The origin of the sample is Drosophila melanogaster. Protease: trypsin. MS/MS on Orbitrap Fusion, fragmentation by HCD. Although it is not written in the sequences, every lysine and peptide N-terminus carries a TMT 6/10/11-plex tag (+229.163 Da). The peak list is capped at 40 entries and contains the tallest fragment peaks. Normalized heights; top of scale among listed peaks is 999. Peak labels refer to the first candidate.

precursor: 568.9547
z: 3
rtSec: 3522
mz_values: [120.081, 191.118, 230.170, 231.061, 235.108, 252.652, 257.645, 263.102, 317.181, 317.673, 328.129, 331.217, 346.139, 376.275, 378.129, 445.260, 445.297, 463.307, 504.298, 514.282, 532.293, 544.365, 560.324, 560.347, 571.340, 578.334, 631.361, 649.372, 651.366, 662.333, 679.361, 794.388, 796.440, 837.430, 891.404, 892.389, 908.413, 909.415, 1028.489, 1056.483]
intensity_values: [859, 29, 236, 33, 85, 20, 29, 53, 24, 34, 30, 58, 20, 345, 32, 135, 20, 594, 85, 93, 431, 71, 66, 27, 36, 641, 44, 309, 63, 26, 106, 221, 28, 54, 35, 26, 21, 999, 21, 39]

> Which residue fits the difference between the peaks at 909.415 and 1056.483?
The separation is 147.068, consistent with phenylalanine (F) at residue mass 147.068.

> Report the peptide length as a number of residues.
Residue count: 11.

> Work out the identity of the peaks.
y1 +K	376.275
y2 +S	463.307
y3 +D	578.334
y4 +A	649.372
y5 +F	796.440
b1 +T	331.217
b2 +N	445.260
b3 +S	532.293
b4 +F	679.361
b5 +D	794.388
b6 +D	909.415
b7 +F	1056.483
y2-H2O	445.297
y3-H2O	560.324
y4-H2O	631.361
b3-H2O	514.282
b4-NH3	662.333
b6-H2O	891.404
b6-NH3	892.389
a3	504.298
a4	651.366
a7	1028.489
int(DD)	231.061
int(SF)	235.108
int(FD)	263.102
int(FDD)	378.129
imm. F	120.081
intact tag	230.170

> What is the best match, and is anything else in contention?
TNSFDDFADSK
Estimated probability: 0.99

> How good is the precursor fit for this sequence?
The theoretical value, m/z 568.9542, yields a relative error of +0.8 ppm.

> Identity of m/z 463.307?
m/z 463.307 is y2: the last 2 residues (SK), charge 1+.

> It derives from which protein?
DnaJ homolog l(2)tid, mitochondrial (l(2)tid, Q27237), residues 183 to 193; it is shared, with other genes numbering 3.

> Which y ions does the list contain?
y1, y2, y3, y4 and y5.